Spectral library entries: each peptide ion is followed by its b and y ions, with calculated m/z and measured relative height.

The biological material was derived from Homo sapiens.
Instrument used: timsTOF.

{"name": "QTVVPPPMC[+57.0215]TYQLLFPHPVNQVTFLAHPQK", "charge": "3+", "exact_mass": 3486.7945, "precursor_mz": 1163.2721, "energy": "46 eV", "peakList": {"329.18": [775, "b3"], "428.25": [724, "b4"], "525.30": [540, "b5"], "739.91": [764, "y13++"], "840.47": [489, "y7"], "856.97": [999, "y15++"], "1478.81": [306, "y13"], "1580.32": [336, "y27++"]}}

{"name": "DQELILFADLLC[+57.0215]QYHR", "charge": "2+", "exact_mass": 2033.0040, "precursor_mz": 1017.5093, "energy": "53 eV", "peakList": {"244.09": [356, "b2"], "312.18": [492, "y2"], "373.14": [602, "b3"], "475.24": [356, "y3"], "486.22": [999, "b4"], "599.30": [653, "b5"], "603.30": [221, "y4"], "712.39": [241, "b6"], "763.33": [336, "y5"], "859.46": [166, "b7"], "876.41": [778, "y6"], "930.49": [201, "b8"], "989.50": [452, "y7"], "1045.52": [45, "b9"], "1104.53": [115, "y8"], "1175.56": [176, "y9"], "1322.63": [336, "y10"], "1548.80": [125, "y12"]}}

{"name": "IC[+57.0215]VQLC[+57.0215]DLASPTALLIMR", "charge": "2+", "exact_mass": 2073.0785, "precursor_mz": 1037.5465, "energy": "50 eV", "peakList": {"419.24": [726, "y3"], "501.25": [421, "b4"], "889.39": [256, "b7"], "914.55": [702, "y8"], "1001.58": [999, "y9"], "1072.62": [438, "y10"], "1300.73": [396, "y12"]}}

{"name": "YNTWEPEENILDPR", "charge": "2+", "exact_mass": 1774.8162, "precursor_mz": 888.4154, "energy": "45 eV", "peakList": {"272.17": [999, "y2"], "278.11": [578, "b2"], "379.16": [676, "b3"], "500.28": [774, "y4"], "565.24": [88, "b4"], "613.37": [392, "y5"], "694.28": [372, "b5"], "727.41": [401, "y6"], "856.45": [196, "y7"], "920.38": [313, "b7"], "1082.55": [666, "y9"], "1211.59": [607, "y10"], "1276.55": [441, "b10"], "1397.67": [108, "y11"], "1498.72": [88, "y12"]}}

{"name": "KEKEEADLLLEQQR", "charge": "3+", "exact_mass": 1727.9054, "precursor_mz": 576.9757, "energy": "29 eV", "peakList": {"472.24": [401, "b8++"], "515.28": [605, "b4"], "528.78": [999, "b9++"], "560.28": [564, "y4"], "644.32": [353, "b5"], "673.36": [673, "y5"], "713.87": [469, "b12++"], "715.36": [285, "b6"], "786.45": [469, "y6"], "830.39": [150, "b7"], "943.47": [387, "b8"], "1056.56": [462, "b9"]}}

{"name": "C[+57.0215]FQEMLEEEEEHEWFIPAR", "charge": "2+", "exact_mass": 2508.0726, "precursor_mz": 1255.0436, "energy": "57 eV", "peakList": {"343.21": [999, "y3"], "436.16": [614, "b3"], "456.29": [614, "y4"], "696.25": [301, "b5"], "918.48": [518, "y7"]}}